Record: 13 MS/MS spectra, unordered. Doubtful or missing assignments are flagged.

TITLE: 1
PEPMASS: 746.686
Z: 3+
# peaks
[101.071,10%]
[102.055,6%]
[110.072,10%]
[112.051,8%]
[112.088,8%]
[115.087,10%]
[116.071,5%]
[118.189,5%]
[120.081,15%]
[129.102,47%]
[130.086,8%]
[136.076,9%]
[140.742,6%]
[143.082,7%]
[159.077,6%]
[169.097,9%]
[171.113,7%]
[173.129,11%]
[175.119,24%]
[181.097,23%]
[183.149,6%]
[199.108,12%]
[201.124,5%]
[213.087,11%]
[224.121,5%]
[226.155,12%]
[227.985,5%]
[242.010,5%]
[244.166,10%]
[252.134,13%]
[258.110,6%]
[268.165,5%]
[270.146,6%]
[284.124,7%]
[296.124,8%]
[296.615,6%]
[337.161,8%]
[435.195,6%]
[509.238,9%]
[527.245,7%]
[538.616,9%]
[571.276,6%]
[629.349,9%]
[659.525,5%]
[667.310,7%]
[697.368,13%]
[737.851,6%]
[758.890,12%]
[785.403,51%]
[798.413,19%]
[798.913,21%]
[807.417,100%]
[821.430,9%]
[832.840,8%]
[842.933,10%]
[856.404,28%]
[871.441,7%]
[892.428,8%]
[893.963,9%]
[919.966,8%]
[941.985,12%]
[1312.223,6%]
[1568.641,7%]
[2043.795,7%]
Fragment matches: no assignments
Putative peptide: unknown

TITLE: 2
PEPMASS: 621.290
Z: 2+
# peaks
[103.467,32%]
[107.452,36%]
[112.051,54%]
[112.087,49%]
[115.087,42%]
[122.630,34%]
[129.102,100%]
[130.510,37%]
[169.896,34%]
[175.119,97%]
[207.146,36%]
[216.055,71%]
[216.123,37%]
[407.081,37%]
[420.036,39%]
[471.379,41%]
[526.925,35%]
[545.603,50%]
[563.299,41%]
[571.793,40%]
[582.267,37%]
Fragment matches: no assignments
Putative peptide: no confident match

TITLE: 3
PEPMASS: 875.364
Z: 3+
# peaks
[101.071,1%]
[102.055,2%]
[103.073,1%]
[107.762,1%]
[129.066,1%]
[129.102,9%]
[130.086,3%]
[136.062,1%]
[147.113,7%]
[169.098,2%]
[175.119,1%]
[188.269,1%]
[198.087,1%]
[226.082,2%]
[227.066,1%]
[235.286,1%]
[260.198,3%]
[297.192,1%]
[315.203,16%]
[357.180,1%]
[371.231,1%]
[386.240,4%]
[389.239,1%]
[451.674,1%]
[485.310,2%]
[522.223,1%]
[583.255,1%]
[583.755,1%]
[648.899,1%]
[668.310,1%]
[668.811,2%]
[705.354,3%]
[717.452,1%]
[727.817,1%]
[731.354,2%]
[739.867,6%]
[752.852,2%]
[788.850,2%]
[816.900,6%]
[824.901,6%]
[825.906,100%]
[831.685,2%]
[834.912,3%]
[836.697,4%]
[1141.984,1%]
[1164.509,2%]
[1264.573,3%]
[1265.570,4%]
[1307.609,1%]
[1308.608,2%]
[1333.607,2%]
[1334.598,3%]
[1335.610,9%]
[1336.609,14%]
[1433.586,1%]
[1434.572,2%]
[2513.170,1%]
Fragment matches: no assignments
Putative peptide: no confident match

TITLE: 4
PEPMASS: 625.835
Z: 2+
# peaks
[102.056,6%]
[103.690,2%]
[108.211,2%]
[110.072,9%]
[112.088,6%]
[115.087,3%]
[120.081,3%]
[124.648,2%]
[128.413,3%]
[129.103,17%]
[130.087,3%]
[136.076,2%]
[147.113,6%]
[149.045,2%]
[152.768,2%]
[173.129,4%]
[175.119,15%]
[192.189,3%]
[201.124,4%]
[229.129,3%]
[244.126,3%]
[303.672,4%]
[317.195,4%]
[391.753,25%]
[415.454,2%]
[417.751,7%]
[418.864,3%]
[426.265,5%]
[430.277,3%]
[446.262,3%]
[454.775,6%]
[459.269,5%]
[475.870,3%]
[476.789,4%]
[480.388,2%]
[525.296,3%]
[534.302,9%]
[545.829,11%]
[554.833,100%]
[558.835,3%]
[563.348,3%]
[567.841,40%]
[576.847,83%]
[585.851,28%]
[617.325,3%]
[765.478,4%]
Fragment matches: [(175.119, "y_1+ +R"), (317.195, "y_3+ +AA"), (430.277, "y_4+ +L"), (391.753, "y_7++ +PVR"), (201.124, "b_2+ +LS"), (229.129, "y_2-NH3+"), (765.478, "y_7-NH3+"), (426.265, "y_8-H3PO4++"), (476.789, "y_9-H3PO4++"), (173.129, "a_2+"), (576.847, "prec-H3PO4++"), (617.325, "prec-NH3++"), (112.088, "immonium R-NH3")]
Putative peptide: LSTS[Phospho]PVRLAAR, 0.98
Backbone bonds with an ion: 5 of 10
Protein's organism: Homo sapiens

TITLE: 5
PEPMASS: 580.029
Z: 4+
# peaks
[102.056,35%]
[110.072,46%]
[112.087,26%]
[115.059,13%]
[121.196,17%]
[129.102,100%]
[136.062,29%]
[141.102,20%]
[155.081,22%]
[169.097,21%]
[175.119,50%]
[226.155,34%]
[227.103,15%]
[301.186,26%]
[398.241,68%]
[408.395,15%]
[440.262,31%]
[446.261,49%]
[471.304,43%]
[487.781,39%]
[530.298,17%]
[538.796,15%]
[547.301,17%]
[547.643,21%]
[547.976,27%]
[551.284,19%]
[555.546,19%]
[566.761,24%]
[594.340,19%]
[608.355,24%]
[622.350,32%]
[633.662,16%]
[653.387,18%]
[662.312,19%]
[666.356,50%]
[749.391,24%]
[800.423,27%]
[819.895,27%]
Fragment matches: no assignments
Putative peptide: none found

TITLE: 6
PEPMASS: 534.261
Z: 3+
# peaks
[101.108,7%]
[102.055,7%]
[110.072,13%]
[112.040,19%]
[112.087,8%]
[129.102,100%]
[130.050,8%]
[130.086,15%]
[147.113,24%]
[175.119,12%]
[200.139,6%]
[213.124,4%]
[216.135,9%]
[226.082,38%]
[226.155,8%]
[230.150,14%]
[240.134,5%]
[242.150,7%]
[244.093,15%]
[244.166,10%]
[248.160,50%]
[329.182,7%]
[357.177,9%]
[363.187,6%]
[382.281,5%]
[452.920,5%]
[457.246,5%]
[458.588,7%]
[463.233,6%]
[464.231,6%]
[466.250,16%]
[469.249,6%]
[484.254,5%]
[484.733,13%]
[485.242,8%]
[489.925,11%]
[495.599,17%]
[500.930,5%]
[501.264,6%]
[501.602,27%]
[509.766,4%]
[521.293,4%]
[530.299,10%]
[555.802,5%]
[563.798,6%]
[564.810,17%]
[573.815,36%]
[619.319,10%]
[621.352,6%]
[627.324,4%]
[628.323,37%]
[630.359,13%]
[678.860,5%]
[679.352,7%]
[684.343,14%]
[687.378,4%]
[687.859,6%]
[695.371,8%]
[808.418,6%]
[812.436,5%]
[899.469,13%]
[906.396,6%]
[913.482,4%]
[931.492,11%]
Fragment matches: [(147.113, "y_1+ +K"), (248.160, "y_2+ +T"), (363.187, "y_3+ +D"), (679.352, "y_12++"), (130.050, "b_1+ +[Acetyl]-S"), (244.093, "b_2+ +N"), (357.177, "b_3+ +L"), (129.102, "y_1-H2O+"), (130.086, "y_1-NH3+"), (230.150, "y_2-H2O+"), (630.359, "y_5-NH3+"), (931.492, "y_9-H3PO4+"), (466.250, "y_9-H3PO4++"), (530.299, "y_10-H3PO4++"), (573.815, "y_11-H3PO4++"), (687.378, "y_13-H3PO4++"), (226.082, "b_2-H2O+"), (628.323, "b_12-H3PO4++"), (102.055, "a_1+"), (329.182, "a_3+"), (501.602, "prec-H3PO4+++"), (216.135, "int(SK)"), (101.108, "immonium K"), (112.087, "immonium R-NH3")]
Putative peptide: [Acetyl]-SNLSKGTGS[Phospho]RKDTK, 0.60 / [Acetyl]-SNLSKGT[Phospho]GSRKDTK, 0.35
Protein's organism: Homo sapiens

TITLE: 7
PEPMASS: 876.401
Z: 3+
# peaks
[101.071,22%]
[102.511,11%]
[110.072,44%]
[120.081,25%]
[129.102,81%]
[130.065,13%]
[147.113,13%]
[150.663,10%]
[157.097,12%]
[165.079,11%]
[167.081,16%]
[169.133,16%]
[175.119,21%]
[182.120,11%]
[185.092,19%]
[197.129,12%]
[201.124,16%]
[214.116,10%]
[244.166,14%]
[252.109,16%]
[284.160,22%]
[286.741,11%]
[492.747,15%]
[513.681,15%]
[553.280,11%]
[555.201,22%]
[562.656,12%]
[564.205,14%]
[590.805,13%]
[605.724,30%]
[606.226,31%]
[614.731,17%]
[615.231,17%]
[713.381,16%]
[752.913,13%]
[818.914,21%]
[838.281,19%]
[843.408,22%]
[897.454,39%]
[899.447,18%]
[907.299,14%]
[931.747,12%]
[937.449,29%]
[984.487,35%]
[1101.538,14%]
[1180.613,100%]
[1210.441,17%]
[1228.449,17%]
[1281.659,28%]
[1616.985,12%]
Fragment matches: no assignments
Putative peptide: unidentified

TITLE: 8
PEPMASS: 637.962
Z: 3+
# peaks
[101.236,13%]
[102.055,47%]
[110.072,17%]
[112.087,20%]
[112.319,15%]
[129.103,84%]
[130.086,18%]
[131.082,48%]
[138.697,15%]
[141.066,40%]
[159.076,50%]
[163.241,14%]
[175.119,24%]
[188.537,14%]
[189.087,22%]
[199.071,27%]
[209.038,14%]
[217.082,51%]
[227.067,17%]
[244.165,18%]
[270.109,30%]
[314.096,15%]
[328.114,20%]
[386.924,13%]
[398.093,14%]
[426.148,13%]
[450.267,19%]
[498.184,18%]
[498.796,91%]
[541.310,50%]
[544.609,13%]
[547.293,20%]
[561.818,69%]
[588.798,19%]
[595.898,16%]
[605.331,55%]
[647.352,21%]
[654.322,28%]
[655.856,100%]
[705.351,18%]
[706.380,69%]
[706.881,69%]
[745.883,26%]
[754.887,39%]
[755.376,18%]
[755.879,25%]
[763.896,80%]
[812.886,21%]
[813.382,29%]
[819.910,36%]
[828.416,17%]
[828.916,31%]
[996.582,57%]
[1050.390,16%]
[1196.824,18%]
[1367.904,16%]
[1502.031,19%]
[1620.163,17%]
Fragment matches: [(244.165, "y_2+ +PK"), (450.267, "y_9++"), (996.582, "y_10+ +P"), (498.796, "y_10++"), (654.322, "y_13++ +SGS[Phospho]"), (755.376, "y_15++ +TT"), (812.886, "y_16++ +D"), (159.076, "b_2+ +AS"), (129.103, "y_1-H2O+"), (130.086, "y_1-NH3+"), (561.818, "y_12-H3PO4++"), (605.331, "y_13-H3PO4++"), (655.856, "y_14-H3PO4++"), (706.380, "y_15-H3PO4++"), (763.896, "y_16-H3PO4++"), (828.416, "y_17-H3PO4++"), (141.066, "b_2-H2O+"), (270.109, "b_3-H2O+"), (131.082, "a_2+"), (189.087, "int(TS)"), (199.071, "int(SE-H2O)"), (217.082, "int(SE)"), (102.055, "immonium E"), (706.881, "y_15-H3PO4++ M+1"), (755.879, "y_15++ M+1"), (813.382, "y_16++ M+1"), (828.916, "y_17-H3PO4++ M+1")]
Putative peptide: ASEDTTSGS[Phospho]PPKKSSAGPK, 0.95
Backbone bonds with an ion: 7 of 18
Protein's organism: Homo sapiens

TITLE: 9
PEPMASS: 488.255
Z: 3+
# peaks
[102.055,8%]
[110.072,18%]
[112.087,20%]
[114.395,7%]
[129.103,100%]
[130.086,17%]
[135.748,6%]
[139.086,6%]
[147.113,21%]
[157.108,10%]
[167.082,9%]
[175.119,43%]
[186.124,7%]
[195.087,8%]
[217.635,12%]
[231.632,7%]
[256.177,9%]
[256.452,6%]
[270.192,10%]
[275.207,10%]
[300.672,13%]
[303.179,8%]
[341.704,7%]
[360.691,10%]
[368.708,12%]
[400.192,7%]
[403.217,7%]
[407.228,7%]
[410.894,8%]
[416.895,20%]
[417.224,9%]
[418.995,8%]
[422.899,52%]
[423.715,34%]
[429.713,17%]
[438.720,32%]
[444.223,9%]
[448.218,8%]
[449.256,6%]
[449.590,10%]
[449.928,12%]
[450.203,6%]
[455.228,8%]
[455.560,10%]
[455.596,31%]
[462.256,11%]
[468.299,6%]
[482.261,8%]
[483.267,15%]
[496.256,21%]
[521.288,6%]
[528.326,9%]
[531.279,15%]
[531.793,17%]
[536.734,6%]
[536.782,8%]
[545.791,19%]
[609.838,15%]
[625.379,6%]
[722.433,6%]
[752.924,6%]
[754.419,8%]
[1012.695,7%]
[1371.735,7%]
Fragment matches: [(147.113, "y_1+ +K"), (275.207, "y_2+ +K"), (754.419, "y_7+"), (270.192, "b_2+ +RL"), (129.103, "y_1-H2O+"), (130.086, "y_1-NH3+"), (368.708, "y_7-H2O++"), (483.267, "b_5-H3PO4+"), (341.704, "b_7-H3PO4++"), (496.256, "b_10-H3PO4++"), (536.734, "b_10-NH3++"), (545.791, "b_11-H3PO4++"), (609.838, "b_12-H3PO4++"), (455.596, "prec-H3PO4+++"), (110.072, "immonium H"), (112.087, "immonium R-NH3")]
Putative peptide: RLS[Phospho]SGKADGHVKK, 0.60 / RLSS[Phospho]GKADGHVKK, 0.40
Protein's organism: Homo sapiens

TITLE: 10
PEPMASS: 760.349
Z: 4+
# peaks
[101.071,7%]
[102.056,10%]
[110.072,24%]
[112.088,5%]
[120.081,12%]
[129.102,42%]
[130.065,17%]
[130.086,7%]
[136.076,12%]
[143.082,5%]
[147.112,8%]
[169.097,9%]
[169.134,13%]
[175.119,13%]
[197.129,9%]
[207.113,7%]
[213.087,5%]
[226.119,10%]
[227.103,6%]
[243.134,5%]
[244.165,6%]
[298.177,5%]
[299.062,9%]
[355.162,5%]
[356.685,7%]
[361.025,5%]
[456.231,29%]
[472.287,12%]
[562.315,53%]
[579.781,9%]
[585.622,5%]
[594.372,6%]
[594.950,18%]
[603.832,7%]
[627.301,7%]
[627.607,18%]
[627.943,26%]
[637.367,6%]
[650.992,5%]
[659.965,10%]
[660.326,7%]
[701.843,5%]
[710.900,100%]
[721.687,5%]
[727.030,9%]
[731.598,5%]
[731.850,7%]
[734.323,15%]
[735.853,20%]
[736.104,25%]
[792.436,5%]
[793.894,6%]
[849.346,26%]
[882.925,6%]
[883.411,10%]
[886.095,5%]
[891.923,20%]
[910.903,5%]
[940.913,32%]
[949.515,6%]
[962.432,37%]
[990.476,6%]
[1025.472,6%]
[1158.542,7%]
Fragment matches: no assignments
Putative peptide: no reliable match

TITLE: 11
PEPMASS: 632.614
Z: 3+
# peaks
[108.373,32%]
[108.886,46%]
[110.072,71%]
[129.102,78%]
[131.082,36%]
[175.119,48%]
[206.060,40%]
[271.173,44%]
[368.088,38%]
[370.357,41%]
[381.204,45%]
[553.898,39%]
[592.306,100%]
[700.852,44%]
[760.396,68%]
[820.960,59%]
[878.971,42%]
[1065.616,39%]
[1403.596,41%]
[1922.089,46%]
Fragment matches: no assignments
Putative peptide: none found

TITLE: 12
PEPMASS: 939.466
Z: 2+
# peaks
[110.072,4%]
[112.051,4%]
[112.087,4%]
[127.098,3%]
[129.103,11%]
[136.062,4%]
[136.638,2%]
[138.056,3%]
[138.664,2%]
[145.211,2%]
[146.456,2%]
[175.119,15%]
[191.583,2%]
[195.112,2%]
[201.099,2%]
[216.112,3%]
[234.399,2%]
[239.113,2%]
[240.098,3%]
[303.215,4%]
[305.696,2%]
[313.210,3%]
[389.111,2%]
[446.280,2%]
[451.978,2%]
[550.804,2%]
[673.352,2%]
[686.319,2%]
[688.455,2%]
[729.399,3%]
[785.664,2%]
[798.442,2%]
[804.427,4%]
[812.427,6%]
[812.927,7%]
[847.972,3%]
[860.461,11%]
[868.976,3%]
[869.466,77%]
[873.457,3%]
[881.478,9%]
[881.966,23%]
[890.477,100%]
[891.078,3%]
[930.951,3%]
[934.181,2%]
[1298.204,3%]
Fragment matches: no assignments
Putative peptide: unidentified

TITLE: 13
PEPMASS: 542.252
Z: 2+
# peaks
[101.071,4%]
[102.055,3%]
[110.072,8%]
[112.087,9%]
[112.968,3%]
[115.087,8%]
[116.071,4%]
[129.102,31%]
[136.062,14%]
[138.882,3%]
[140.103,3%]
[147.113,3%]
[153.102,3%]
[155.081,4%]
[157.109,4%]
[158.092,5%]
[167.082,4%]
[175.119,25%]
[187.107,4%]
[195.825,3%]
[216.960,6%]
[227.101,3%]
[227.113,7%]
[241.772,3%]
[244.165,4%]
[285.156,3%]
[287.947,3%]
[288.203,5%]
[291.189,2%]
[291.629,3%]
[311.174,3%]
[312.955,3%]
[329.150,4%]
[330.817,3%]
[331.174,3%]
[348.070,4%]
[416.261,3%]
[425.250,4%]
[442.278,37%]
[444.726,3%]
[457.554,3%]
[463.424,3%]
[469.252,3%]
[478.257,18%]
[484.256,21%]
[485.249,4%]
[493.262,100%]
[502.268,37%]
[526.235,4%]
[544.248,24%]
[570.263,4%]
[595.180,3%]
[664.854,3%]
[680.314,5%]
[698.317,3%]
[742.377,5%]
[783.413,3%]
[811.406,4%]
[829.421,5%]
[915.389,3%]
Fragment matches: [(175.119, "y_1+ +R"), (288.203, "y_2+ +L"), (442.278, "y_4+ +PG"), (331.174, "b_3+ +SRS"), (157.109, "y_1-H2O+"), (158.092, "y_1-NH3+"), (425.250, "y_4-NH3+"), (742.377, "y_8-H3PO4+"), (227.113, "b_2-NH3+"), (544.248, "b_6-H3PO4+"), (698.317, "b_8-H3PO4+"), (811.406, "b_9-H3PO4+"), (493.262, "prec-H3PO4++"), (155.081, "int(PG)"), (112.087, "immonium R-NH3")]
Putative peptide: SRSGSS[Phospho]PGLR, 0.95
Backbone bonds with an ion: 4 of 9
Protein's organism: Homo sapiens

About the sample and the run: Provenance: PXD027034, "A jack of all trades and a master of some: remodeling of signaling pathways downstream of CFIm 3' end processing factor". The material is from Homo sapiens. Measurements were performed with Q Exactive HF as the instrument.